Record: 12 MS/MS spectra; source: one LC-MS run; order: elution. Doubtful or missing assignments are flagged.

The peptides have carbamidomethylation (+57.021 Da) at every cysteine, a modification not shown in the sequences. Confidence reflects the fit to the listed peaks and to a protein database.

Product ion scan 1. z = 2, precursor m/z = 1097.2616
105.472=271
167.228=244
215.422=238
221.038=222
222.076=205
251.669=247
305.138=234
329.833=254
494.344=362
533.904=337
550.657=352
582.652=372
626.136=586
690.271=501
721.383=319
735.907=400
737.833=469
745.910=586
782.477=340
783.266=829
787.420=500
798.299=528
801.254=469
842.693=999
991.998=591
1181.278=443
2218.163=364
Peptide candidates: unidentified

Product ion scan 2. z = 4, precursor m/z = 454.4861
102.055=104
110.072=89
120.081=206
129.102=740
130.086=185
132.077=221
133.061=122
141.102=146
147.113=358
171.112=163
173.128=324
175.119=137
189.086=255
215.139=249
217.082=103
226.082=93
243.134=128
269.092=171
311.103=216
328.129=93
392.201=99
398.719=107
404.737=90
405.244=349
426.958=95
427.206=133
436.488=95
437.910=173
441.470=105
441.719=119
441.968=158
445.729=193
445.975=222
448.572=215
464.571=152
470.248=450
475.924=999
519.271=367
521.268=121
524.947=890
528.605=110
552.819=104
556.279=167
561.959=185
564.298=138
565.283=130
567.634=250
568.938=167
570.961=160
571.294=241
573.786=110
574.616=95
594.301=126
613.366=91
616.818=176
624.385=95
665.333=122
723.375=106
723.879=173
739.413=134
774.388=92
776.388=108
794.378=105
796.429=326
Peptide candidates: no confident match

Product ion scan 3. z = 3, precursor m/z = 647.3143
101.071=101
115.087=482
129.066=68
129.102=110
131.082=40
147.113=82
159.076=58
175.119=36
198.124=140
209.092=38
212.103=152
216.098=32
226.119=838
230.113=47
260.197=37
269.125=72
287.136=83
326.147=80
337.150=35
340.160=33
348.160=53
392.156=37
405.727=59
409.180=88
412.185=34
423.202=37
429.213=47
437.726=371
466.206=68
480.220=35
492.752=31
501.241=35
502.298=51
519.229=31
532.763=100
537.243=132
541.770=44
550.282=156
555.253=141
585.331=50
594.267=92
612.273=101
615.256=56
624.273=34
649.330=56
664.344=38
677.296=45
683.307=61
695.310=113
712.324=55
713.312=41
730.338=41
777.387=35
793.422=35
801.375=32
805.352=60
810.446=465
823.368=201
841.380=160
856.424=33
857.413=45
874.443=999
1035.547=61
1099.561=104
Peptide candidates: no peptide assigned

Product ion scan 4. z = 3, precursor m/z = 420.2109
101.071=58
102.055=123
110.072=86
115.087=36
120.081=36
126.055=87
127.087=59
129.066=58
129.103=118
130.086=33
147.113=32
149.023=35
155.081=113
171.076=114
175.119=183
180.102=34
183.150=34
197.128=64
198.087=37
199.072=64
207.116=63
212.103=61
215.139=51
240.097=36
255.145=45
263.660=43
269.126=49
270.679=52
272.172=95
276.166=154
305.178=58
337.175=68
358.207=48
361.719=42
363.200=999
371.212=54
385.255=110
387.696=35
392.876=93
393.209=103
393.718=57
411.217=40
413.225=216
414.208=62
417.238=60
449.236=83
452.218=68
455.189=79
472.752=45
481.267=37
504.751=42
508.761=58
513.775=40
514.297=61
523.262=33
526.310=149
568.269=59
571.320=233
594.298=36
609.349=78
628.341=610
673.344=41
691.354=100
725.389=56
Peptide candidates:
#1 QSEQLM[Oxidation]IHTR (prob. 0.99)
Monoisotopic mass: 1257.6136 Da | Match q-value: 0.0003
Explained peaks: 101.071: a1, 102.055: imm(E), 110.072: imm(H), 175.119: y1, 198.087: b2-18, 199.072: b2-17, 207.116: y3^2, 255.145: y4-17^2, 263.660: y4^2, 276.166: y2, 305.178: y5-64^2, 337.175: y5^2, 361.719: y6-64^2, 393.718: y6^2, 413.225: y3, 414.208: precursor-18^3, 449.236: y7-17^2, 455.189: b4-18, 526.310: y4, 568.269: b5-18, 609.349: y5-64, 673.344: y5

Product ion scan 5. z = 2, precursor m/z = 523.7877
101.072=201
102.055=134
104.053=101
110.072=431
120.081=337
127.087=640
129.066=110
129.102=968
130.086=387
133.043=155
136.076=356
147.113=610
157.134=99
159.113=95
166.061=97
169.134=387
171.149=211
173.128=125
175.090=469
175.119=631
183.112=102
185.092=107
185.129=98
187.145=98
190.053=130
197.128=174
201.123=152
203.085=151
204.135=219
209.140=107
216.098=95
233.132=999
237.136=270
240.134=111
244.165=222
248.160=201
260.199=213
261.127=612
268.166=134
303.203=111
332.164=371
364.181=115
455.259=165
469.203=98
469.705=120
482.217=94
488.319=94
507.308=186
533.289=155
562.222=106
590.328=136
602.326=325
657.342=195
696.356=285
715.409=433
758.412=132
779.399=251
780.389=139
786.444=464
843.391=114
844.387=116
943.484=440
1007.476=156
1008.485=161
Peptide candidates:
#1 M[Oxidation]LALGNQVGK (prob. 0.99)
Monoisotopic mass: 1045.5590 Da | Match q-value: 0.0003
Explained peaks: 101.072: imm(Q), 104.053: imm(M), 129.102: y1-18, 130.086: y1-17, 147.113: y1, 197.128: b2-64, 204.135: y2, 233.132: a2, 261.127: b2, 268.166: b3-64, 303.203: y3, 332.164: b3, 602.326: y6, 715.409: y7, 786.444: y8

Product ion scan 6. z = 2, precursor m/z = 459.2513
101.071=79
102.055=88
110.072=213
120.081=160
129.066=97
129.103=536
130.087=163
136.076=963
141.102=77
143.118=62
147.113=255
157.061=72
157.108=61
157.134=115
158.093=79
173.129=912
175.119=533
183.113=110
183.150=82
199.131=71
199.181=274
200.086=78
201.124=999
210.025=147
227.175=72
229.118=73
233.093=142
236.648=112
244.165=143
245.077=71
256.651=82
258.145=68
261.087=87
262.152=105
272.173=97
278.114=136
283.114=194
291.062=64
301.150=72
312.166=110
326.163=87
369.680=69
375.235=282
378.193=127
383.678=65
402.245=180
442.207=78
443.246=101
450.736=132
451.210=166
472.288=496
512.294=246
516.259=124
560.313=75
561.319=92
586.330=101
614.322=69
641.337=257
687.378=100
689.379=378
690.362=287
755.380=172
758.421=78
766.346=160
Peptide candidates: unidentified

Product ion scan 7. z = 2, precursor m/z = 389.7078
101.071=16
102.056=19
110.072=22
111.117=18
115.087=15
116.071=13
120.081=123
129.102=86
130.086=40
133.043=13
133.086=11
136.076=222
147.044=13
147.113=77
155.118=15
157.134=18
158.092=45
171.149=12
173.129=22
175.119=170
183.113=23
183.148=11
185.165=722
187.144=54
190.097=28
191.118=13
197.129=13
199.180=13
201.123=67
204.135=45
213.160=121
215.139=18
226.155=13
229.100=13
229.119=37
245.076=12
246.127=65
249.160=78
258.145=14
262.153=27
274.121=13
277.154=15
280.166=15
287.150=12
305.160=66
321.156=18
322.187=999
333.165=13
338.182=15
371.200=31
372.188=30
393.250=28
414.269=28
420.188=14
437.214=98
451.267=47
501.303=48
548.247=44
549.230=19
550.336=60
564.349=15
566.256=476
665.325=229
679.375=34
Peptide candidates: not identified

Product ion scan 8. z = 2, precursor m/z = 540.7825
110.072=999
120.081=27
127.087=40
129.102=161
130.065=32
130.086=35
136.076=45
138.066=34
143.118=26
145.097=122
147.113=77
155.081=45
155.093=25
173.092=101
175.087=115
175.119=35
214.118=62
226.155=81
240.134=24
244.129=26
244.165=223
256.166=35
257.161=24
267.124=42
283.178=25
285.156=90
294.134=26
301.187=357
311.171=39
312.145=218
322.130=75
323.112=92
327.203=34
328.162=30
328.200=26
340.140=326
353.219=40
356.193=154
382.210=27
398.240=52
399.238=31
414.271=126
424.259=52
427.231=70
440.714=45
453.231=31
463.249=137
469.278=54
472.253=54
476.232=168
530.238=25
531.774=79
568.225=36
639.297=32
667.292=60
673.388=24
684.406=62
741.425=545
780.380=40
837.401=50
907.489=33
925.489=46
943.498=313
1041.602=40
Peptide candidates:
#1 GVM[Oxidation]GPPGAPGPK (prob. 0.30)
Explained peaks: 129.102: a2, 130.086: y1-17, 147.113: y1, 226.155: y2-18, 240.134: b3-64, 244.165: y2, 283.178: y3-18, 301.187: y3, 398.240: y4, 469.278: y5, 531.774: precursor-18^2, 837.401: b10

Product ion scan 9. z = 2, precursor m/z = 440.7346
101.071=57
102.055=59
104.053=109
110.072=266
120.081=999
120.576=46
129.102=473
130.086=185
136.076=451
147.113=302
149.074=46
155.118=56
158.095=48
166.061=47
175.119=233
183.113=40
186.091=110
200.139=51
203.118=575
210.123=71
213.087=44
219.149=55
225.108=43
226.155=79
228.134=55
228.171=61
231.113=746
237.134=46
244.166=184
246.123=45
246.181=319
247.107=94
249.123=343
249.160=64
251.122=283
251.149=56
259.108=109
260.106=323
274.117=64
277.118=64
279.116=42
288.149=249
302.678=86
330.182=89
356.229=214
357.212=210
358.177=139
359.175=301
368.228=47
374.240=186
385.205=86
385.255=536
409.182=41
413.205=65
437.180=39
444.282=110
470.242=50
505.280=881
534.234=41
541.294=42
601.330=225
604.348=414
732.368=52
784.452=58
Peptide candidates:
#1 EFVMQVK (prob. 0.95)
Monoisotopic mass: 879.4524 Da | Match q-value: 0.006
Explained peaks: 101.071: imm(Q), 102.055: a1, 104.053: imm(M), 120.081: imm(F), 129.102: y1-18, 130.086: y1-17, 147.113: y1, 228.171: y2-18, 246.181: y2, 249.123: a2, 259.108: b2-18, 277.118: b2, 302.678: y5^2, 356.229: y3-18, 357.212: y3-17, 358.177: b3-18, 359.175: int(VMQ), 374.240: y3, 505.280: y4, 604.348: y5

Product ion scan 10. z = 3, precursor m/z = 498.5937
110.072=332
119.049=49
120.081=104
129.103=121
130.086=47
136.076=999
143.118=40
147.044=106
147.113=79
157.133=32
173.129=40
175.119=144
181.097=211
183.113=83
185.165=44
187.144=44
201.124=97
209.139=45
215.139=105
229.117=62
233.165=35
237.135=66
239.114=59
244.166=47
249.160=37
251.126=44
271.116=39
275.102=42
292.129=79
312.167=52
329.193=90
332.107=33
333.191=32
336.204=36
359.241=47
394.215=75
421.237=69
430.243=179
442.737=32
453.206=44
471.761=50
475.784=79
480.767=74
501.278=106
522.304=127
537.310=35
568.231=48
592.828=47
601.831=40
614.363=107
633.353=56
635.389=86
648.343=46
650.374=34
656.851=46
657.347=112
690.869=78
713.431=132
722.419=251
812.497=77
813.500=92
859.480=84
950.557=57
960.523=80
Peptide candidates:
#1 YQEITHSIYLAR (prob. 0.90)
Monoisotopic mass: 1492.7674 Da | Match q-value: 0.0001
Explained peaks: 110.072: imm(H), 136.076: imm(Y), 173.129: int(SI-28), 175.119: y1, 183.113: int(SI-18), 187.144: int(IT-28), 201.124: int(SI), 215.139: int(IT), 239.114: int(TH), 275.102: b2-17, 292.129: b2, 359.241: y3, 421.237: y7-18^2, 430.243: y7^2, 471.761: y8-18^2, 480.767: y8^2, 522.304: y4, 537.310: y9^2, 592.828: y10-18^2, 601.831: y10^2, 635.389: y5, 656.851: y11-18^2, 657.347: y11-17^2, 722.419: y6, 859.480: y7, 960.523: y8

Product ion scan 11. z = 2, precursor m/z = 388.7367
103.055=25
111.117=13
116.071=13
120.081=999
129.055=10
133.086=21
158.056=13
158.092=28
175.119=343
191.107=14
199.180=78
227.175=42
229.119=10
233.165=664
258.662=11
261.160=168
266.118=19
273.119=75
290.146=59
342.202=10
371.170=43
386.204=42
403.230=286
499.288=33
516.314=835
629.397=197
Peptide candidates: no confident match

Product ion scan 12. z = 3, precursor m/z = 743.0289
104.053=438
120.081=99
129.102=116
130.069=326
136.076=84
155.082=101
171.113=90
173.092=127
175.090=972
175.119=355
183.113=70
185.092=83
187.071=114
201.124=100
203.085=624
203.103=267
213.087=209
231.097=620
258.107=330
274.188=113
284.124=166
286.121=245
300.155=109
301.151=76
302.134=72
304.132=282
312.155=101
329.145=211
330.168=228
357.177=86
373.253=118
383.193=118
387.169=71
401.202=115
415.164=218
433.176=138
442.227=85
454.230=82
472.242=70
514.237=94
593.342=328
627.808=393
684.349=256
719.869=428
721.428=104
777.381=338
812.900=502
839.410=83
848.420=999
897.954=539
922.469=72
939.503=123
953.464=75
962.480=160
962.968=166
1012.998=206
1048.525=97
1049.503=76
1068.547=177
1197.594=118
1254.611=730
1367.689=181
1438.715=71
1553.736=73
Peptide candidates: no confident match

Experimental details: The material is from Mus musculus. Digested with trypsin. Which instrument and fragmentation? Q Exactive and HCD.